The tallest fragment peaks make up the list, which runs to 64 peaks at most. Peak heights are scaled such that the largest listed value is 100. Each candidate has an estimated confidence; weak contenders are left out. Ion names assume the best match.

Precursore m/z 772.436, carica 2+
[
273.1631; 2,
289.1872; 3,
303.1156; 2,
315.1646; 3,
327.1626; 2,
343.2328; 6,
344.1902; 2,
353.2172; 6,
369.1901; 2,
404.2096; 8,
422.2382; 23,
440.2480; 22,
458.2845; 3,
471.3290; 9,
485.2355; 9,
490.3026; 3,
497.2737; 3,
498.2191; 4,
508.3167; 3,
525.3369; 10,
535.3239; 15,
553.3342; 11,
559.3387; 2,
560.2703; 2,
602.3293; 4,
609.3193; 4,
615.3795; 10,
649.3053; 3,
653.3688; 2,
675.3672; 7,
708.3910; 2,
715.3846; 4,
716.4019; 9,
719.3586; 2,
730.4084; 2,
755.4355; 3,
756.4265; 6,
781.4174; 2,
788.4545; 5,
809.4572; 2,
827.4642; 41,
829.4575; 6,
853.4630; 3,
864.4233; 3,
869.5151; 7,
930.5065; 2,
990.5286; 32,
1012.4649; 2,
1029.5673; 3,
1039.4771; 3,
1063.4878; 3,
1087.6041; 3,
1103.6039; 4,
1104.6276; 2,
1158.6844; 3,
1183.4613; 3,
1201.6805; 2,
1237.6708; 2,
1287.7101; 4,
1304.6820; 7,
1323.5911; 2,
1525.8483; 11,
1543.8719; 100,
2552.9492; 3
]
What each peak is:
  289.19 y3
  404.21 y4
  675.37 y7
  788.45 y8
  1087.60 y11
  1287.71 y13
  708.39 y14²⁺
  344.19 b3
  756.43 b7
  869.52 b8
  327.16 b3-NH3
  440.25 b4-NH3
  497.27 b5-NH3
  1237.67 b12-H2O
  1543.87 prec
Best hit: KQSLGELIGTLN(deam)AAK, more likely than not, 65%; alternatively other, less likely, 35%
Measured neutral mass: 1542.857 Da

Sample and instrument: Sampled organism(s): Homo sapiens. The study examines how metabolic syndrome relates to restenosis after stenting in peripheral arterial disease, profiling the proteome and lysine 2-hydroxyisobutyrylation (Khib) in human femoral artery tissue. Whole-proteome and Khib-modified peptide analyses were performed on restenotic vessels from patients with and without metabolic syndrome. The proteins underwent trypsin digestion. Mass spectrometer used: timsTOF Pro. Charge deconvolution was applied to those fragments whose charge was readable.